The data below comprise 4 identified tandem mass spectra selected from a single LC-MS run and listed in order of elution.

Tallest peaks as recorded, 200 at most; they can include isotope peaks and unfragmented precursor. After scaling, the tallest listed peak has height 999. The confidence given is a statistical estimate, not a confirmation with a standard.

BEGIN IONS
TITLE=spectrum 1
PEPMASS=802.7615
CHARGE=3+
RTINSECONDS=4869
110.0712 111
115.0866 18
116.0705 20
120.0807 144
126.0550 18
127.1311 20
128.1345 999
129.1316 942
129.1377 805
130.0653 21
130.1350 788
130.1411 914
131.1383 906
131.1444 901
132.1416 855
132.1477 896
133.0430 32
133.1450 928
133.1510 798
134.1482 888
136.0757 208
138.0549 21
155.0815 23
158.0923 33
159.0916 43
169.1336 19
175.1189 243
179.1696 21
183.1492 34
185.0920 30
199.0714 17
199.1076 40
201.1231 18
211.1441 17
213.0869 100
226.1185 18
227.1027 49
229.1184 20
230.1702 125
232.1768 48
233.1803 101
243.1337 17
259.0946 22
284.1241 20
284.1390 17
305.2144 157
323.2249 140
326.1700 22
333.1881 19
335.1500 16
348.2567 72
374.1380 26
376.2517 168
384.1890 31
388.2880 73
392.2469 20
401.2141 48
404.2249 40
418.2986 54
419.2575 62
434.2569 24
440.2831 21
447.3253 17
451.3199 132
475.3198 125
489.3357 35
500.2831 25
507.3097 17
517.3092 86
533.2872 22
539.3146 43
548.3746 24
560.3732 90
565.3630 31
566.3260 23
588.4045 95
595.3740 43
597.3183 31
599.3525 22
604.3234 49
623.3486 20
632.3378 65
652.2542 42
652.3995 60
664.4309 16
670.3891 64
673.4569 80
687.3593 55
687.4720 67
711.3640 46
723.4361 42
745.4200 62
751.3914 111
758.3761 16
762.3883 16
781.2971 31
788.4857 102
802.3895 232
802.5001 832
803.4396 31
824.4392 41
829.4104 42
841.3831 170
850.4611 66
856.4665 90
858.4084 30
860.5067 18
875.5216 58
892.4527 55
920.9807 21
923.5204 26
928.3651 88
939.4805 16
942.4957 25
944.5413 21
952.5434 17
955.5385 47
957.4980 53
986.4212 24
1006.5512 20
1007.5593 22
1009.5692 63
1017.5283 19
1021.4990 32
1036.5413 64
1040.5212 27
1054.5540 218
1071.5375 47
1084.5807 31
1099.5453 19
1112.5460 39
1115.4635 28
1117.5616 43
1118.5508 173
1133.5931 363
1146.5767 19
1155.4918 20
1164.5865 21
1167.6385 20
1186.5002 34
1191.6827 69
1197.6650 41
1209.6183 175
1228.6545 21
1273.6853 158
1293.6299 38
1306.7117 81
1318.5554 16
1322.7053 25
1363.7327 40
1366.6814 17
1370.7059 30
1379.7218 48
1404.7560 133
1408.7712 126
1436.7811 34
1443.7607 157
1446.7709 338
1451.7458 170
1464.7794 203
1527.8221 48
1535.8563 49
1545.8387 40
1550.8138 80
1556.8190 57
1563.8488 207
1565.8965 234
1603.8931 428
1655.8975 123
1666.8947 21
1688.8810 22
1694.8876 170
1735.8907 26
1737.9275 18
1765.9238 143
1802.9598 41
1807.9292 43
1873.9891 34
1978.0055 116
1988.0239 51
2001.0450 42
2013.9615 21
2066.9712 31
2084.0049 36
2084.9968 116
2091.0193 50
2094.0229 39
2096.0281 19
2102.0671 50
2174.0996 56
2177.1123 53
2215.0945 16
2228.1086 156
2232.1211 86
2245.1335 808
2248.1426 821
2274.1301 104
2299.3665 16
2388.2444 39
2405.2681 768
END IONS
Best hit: [+304.2071]-RAEQTFGDLEVWAVVPER
Estimated probability: 0.90
Cleavages seen: 9 of 17 | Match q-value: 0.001
Peak labels: 175.1189 -> y1, 401.2141 -> y3, 500.2831 -> y4, 599.3525 -> y5, 670.3891 -> y6, 856.4665 -> y7, 955.5385 -> y8, 1084.5807 -> y9, 1197.6650 -> y10, 1209.6183 -> b8, 1322.7053 -> b9, 1451.7458 -> b10, 1550.8138 -> b11, 1807.9292 -> b13, 158.0923 -> y1-NH3, 384.1890 -> y3-NH3, 120.0807 -> imm F, 159.0916 -> imm W, 305.2144 -> whole tag, 127.1311 -> reporter, 128.1345 -> reporter, 129.1316 -> reporter, 129.1377 -> reporter, 130.1350 -> reporter, 130.1411 -> reporter, 131.1383 -> reporter, 131.1444 -> reporter, 132.1416 -> reporter, 132.1477 -> reporter, 133.1450 -> reporter, 133.1510 -> reporter, 134.1482 -> reporter

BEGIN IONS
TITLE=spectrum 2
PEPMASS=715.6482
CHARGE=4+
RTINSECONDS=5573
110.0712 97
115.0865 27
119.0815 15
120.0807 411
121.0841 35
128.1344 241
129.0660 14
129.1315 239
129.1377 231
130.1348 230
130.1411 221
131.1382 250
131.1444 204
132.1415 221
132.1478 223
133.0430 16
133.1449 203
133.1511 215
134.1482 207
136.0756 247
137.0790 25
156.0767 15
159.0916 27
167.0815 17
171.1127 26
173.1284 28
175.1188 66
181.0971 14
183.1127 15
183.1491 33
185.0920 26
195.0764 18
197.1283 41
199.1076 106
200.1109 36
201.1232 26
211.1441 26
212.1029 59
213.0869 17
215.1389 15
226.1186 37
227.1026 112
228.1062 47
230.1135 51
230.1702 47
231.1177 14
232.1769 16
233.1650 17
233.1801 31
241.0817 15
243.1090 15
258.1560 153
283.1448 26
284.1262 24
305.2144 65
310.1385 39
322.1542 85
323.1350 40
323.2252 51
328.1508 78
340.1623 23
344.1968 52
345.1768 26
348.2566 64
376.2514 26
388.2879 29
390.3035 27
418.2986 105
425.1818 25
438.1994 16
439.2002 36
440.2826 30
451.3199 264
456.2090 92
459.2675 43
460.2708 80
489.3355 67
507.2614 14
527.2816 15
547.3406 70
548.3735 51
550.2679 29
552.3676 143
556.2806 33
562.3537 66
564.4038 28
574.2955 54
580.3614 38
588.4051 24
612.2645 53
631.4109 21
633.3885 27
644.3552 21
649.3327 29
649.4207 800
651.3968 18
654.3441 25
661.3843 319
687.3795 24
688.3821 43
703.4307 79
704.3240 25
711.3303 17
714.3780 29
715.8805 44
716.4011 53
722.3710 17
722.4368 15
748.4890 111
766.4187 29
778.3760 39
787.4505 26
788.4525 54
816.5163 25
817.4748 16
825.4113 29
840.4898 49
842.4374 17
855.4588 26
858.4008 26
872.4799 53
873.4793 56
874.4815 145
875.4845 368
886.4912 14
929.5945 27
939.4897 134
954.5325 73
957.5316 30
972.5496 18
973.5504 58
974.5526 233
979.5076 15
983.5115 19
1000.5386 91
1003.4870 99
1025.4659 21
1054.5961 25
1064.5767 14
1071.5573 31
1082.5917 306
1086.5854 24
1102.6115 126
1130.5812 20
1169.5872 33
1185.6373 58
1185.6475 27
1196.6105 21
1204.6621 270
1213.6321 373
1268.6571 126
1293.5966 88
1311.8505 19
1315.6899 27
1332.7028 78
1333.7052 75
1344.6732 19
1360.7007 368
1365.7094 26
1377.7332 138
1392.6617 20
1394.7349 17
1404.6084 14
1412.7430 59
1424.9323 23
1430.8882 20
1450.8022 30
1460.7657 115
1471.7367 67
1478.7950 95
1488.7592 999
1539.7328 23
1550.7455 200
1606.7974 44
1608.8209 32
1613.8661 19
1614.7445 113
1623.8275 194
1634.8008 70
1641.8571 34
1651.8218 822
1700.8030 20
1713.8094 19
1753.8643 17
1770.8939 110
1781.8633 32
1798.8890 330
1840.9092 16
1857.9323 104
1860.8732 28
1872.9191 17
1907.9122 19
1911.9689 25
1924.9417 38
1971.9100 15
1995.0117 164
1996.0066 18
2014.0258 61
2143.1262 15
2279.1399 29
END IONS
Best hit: [+304.2071]-IAVDHNQMFQYFITVVPTK[+304.2071]
Estimated probability: 0.99
Cleavages seen: 17 of 18 | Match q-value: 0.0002
Peak labels: 451.3199 -> y1, 552.3676 -> y2, 649.4207 -> y3, 748.4890 -> y4, 418.2986 -> b1, 489.3355 -> b2, 588.4051 -> b3, 703.4307 -> b4, 840.4898 -> b5, 954.5325 -> b6, 1082.5917 -> b7, 1213.6321 -> b8, 1360.7007 -> b9, 1488.7592 -> b10, 1651.8218 -> b11, 1798.8890 -> b12, 1911.9689 -> b13, 631.4109 -> y3-H2O, 1064.5767 -> b7-H2O, 1196.6105 -> b8-NH3, 1471.7367 -> b10-NH3, 1634.8008 -> b11-NH3, 1781.8633 -> b12-NH3, 1995.0117 -> b14-H2O, 390.3035 -> a1, 1054.5961 -> a7, 1185.6373 -> a8, 1332.7028 -> a9, 1460.7657 -> a10, 1623.8275 -> a11, 1770.8939 -> a12, 171.1127 -> internal-AV, 173.1284 -> internal-TV-CO, 181.0971 -> internal-PT-H2O, 183.1127 -> internal-TV-H2O, 197.1283 -> internal-VP, 199.1076 -> internal-PT, 201.1232 -> internal-TV, 215.1389 -> internal-IT, 243.1090 -> internal-NQ, 439.2002 -> internal-FQY, 110.0712 -> imm H, 120.0807 -> imm F, 136.0756 -> imm Y, 305.2144 -> whole tag, 128.1344 -> reporter, 129.1315 -> reporter, 129.1377 -> reporter, 130.1348 -> reporter, 130.1411 -> reporter, 131.1382 -> reporter, 131.1444 -> reporter, 132.1415 -> reporter, 132.1478 -> reporter, 133.1449 -> reporter, 133.1511 -> reporter, 134.1482 -> reporter, 121.0841 -> imm F 13C, 137.0790 -> imm Y 13C, 200.1109 -> internal-PT 13C, 1333.7052 -> a9 13C, 1996.0066 -> b14-H2O 13C

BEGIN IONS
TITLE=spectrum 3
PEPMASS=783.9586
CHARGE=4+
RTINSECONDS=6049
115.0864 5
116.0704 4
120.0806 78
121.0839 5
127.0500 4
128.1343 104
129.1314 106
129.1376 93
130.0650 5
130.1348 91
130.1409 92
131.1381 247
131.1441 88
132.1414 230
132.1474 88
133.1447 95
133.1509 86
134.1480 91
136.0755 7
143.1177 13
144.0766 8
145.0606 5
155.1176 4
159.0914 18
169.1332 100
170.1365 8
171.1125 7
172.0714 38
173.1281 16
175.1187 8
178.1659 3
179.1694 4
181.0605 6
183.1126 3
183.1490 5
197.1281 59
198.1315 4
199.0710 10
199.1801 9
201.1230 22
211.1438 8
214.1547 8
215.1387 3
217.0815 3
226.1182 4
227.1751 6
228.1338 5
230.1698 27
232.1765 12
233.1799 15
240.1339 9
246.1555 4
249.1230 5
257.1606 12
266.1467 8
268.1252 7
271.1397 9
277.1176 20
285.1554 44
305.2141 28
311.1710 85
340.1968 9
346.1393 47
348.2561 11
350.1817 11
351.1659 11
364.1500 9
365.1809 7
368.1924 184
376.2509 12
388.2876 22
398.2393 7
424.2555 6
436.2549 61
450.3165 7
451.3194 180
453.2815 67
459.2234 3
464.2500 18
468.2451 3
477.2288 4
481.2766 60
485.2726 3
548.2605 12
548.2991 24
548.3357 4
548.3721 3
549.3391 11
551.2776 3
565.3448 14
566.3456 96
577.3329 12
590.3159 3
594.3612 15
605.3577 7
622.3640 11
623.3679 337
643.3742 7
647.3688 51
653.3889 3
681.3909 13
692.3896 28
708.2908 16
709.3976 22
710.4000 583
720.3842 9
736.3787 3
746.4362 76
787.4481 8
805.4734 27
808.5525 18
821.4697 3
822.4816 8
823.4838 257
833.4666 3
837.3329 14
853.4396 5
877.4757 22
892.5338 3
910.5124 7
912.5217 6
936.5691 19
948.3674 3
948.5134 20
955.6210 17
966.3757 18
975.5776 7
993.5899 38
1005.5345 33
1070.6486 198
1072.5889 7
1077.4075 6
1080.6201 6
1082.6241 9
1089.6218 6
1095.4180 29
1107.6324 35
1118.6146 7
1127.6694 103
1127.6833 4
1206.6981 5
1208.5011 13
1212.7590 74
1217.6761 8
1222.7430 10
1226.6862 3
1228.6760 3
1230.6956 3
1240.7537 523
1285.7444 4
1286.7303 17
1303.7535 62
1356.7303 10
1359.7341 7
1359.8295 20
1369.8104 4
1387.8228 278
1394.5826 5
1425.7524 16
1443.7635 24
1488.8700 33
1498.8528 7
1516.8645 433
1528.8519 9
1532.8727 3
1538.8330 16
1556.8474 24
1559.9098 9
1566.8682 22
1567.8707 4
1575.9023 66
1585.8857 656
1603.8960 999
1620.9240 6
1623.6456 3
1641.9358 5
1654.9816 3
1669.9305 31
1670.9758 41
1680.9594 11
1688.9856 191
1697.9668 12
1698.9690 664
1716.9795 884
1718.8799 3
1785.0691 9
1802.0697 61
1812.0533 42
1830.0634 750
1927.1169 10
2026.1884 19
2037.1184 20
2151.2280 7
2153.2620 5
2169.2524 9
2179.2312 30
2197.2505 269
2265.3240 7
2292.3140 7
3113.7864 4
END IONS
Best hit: [+304.2071]-AK[+304.2071]FDGIFESLLPVNGLLSGDK[+304.2071]
Estimated probability: 0.99
Cleavages seen: 20 of 20 | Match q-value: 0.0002
Peak labels: 451.3194 -> y1, 566.3456 -> y2, 623.3679 -> y3, 710.4000 -> y4, 823.4838 -> y5, 936.5691 -> y6, 993.5899 -> y7, 1107.6324 -> y8, 1206.6981 -> y9, 1303.7535 -> y10, 376.2509 -> b1, 808.5525 -> b2, 955.6210 -> b3, 1070.6486 -> b4, 1127.6694 -> b5, 1240.7537 -> b6, 1387.8228 -> b7, 1516.8645 -> b8, 1603.8960 -> b9, 1716.9795 -> b10, 1830.0634 -> b11, 1927.1169 -> b12, 2026.1884 -> b13, 2197.2505 -> b15, 548.3357 -> y2-H2O, 605.3577 -> y3-H2O, 692.3896 -> y4-H2O, 805.4734 -> y5-H2O, 975.5776 -> y7-H2O, 1285.7444 -> y10-H2O, 1286.7303 -> y10-NH3, 643.3742 -> y10-H2O^2, 1222.7430 -> b6-H2O, 1369.8104 -> b7-H2O, 1498.8528 -> b8-H2O, 1585.8857 -> b9-H2O, 1698.9690 -> b10-H2O, 1812.0533 -> b11-H2O, 2179.2312 -> b15-H2O, 2292.3140 -> b16-H2O, 348.2561 -> a1, 1212.7590 -> a6, 1359.8295 -> a7, 1488.8700 -> a8, 1575.9023 -> a9, 1688.9856 -> a10, 1802.0697 -> a11, 2169.2524 -> a15, 127.0500 -> internal-SG-H2O, 143.1177 -> internal-GI-CO, 144.0766 -> internal-NG-CO, 145.0606 -> internal-SG, 169.1332 -> internal-PV-CO, 171.1125 -> internal-GI, 172.0714 -> internal-NG, 173.1281 -> internal-SL-CO, 183.1126 -> internal-SL-H2O, 183.1490 -> internal-LP-CO, 197.1281 -> internal-PV, 199.0710 -> internal-ES-H2O, 199.1801 -> internal-LL-CO, 201.1230 -> internal-SL, 211.1438 -> internal-LP, 217.0815 -> internal-ES, 227.1751 -> internal-LL, 249.1230 -> internal-FE-CO, 271.1397 -> internal-VNG, 277.1176 -> internal-FE, 285.1554 -> internal-NGL, 311.1710 -> internal-PVN, 346.1393 -> internal-FES-H2O, 364.1500 -> internal-FES, 368.1924 -> internal-PVNG, 398.2393 -> internal-NGLL, 424.2555 -> internal-LPVN, 481.2766 -> internal-PVNGL, 594.3612 -> internal-PVNGLL, 120.0806 -> imm F, 305.2141 -> whole tag, 128.1343 -> reporter, 129.1314 -> reporter, 129.1376 -> reporter, 130.1348 -> reporter, 130.1409 -> reporter, 131.1381 -> reporter, 131.1441 -> reporter, 132.1414 -> reporter, 132.1474 -> reporter, 133.1447 -> reporter, 133.1509 -> reporter, 134.1480 -> reporter, 121.0839 -> imm F 13C, 170.1365 -> internal-PV-CO 13C, 198.1315 -> internal-PV 13C
Another precursor seems to contribute: [+304.2071]-GADVVMAGIVQYNDWLEEEC[+57.0215]GNMAR (4+), giving 175.1187 -> y1, 246.1555 -> y2, 548.2605 -> y5, 548.2991 -> b3, 647.3688 -> b4, 708.2908 -> y6, 746.4362 -> b5, 837.3329 -> y7, 877.4757 -> b6, 948.5134 -> b7, 966.3757 -> y8, 1005.5345 -> b8, 1095.4180 -> y9, 1118.6146 -> b9, 1208.5011 -> y10, 1394.5826 -> y11, 1623.6456 -> y13

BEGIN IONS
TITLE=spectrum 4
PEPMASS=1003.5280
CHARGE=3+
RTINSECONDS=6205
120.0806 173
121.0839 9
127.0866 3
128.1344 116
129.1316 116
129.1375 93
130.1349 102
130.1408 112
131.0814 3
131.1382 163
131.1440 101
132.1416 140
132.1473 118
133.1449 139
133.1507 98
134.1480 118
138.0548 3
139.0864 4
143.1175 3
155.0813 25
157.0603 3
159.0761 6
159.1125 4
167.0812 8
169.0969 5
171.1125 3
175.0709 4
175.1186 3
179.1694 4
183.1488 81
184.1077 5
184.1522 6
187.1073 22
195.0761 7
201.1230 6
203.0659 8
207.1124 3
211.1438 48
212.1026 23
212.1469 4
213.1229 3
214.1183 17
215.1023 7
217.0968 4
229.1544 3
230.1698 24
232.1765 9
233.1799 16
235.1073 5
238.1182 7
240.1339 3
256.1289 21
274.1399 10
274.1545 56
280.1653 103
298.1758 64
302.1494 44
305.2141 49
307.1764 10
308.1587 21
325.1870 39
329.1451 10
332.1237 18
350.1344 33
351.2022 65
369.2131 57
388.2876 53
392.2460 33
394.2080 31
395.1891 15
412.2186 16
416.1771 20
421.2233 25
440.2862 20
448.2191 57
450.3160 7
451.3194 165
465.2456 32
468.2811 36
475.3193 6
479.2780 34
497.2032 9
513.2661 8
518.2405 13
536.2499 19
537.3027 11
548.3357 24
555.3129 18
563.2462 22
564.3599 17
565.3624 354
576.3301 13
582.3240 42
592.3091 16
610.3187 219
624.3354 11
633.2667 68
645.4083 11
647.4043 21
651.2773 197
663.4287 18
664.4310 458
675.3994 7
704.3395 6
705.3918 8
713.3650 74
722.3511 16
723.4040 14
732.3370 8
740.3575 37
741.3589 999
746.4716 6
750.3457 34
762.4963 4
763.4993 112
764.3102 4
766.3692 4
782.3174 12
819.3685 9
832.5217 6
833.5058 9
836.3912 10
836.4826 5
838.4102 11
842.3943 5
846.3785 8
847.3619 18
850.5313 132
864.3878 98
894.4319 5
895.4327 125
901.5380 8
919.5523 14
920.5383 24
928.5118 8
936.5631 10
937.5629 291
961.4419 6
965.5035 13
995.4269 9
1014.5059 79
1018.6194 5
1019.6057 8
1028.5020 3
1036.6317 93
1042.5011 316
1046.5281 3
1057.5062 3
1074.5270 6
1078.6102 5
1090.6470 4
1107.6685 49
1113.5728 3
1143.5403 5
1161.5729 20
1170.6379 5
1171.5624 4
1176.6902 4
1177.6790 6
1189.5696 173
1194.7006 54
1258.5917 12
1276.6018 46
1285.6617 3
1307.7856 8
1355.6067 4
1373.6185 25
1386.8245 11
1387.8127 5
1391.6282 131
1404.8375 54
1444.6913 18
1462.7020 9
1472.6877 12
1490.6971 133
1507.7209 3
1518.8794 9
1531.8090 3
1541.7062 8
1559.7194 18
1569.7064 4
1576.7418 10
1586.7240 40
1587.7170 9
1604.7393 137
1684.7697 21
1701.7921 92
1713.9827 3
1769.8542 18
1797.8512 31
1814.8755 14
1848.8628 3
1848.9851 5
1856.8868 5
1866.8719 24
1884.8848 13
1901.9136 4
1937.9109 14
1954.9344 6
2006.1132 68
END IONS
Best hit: [+304.2071]-SSMMPGFFSDVNPLSAVSSVVNK[+304.2071]
Estimated probability: 0.99
Cleavages seen: 22 of 22 | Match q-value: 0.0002
Peak labels: 451.3194 -> y1, 565.3624 -> y2, 664.4310 -> y3, 763.4993 -> y4, 850.5313 -> y5, 937.5629 -> y6, 1036.6317 -> y7, 1107.6685 -> y8, 1194.7006 -> y9, 1307.7856 -> y10, 1404.8375 -> y11, 1518.8794 -> y12, 392.2460 -> b1, 479.2780 -> b2, 610.3187 -> b3, 741.3589 -> b4, 838.4102 -> b5, 895.4327 -> b6, 1042.5011 -> b7, 1189.5696 -> b8, 1276.6018 -> b9, 1391.6282 -> b10, 1490.6971 -> b11, 1604.7393 -> b12, 1701.7921 -> b13, 1814.8755 -> b14, 1901.9136 -> b15, 548.3357 -> y2-NH3, 647.4043 -> y3-NH3, 746.4716 -> y4-NH3, 832.5217 -> y5-H2O, 833.5058 -> y5-NH3, 919.5523 -> y6-H2O, 920.5383 -> y6-NH3, 1018.6194 -> y7-H2O, 1019.6057 -> y7-NH3, 1090.6470 -> y8-NH3, 1176.6902 -> y9-H2O, 1177.6790 -> y9-NH3, 1386.8245 -> y11-H2O, 592.3091 -> b3-H2O, 1171.5624 -> b8-H2O, 1258.5917 -> b9-H2O, 1373.6185 -> b10-H2O, 1472.6877 -> b11-H2O, 1586.7240 -> b12-H2O, 1684.7697 -> b13-NH3, 1797.8512 -> b14-NH3, 1884.8848 -> b15-NH3, 1954.9344 -> b16-H2O, 582.3240 -> a3, 713.3650 -> a4, 1014.5059 -> a7, 1161.5729 -> a8, 1462.7020 -> a11, 1576.7418 -> a12, 127.0866 -> internal-PG-CO, 131.0814 -> internal-SA-CO, 143.1175 -> internal-AV-CO, 155.0813 -> internal-PG, 157.0603 -> internal-SS-H2O, 159.0761 -> internal-SA, 159.1125 -> internal-VS-CO, 169.0969 -> internal-VS-H2O, 171.1125 -> internal-AV, 175.0709 -> internal-SS, 183.1488 -> internal-PL-CO, 184.1077 -> internal-NP-CO, 187.1073 -> internal-VS, 201.1230 -> internal-LS, 203.0659 -> internal-SD, 207.1124 -> internal-FS-CO, 211.1438 -> internal-PL, 212.1026 -> internal-NP, 214.1183 -> internal-VN, 215.1023 -> internal-DV, 217.0968 -> internal-FS-H2O, 235.1073 -> internal-FS, 256.1289 -> internal-VSS-H2O, 274.1399 -> internal-VSS, 280.1653 -> internal-PLS-H2O, 298.1758 -> internal-PLS, 302.1494 -> internal-PGF, 325.1870 -> internal-NPL, 329.1451 -> internal-DVN, 332.1237 -> internal-FSD-H2O, 350.1344 -> internal-FSD, 369.2131 -> internal-PLSA, 412.2186 -> internal-NPLS, 416.1771 -> internal-SDVN, 468.2811 -> internal-PLSAV, 497.2032 -> internal-FFSD, 536.2499 -> internal-PGFFS, 555.3129 -> internal-PLSAVS, 651.2773 -> internal-PGFFSD, 120.0806 -> imm F, 305.2141 -> whole tag, 128.1344 -> reporter, 129.1316 -> reporter, 129.1375 -> reporter, 130.1349 -> reporter, 130.1408 -> reporter, 131.1382 -> reporter, 131.1440 -> reporter, 132.1416 -> reporter, 132.1473 -> reporter, 133.1449 -> reporter, 133.1507 -> reporter, 134.1480 -> reporter, 121.0839 -> imm F 13C, 184.1522 -> internal-PL-CO 13C, 212.1469 -> internal-PL 13C, 1587.7170 -> b12-H2O 13C

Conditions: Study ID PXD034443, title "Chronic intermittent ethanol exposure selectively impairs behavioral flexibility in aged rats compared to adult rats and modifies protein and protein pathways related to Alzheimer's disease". Origin (species): Rattus norvegicus. Sample details: material: hippocampus; time: aged (70 weeks old at start); tmt mix: ethanol gavage and water gavage rats; fraction: 21. Enzymatic digestion was performed using trypsin. Data acquired on Q Exactive HF.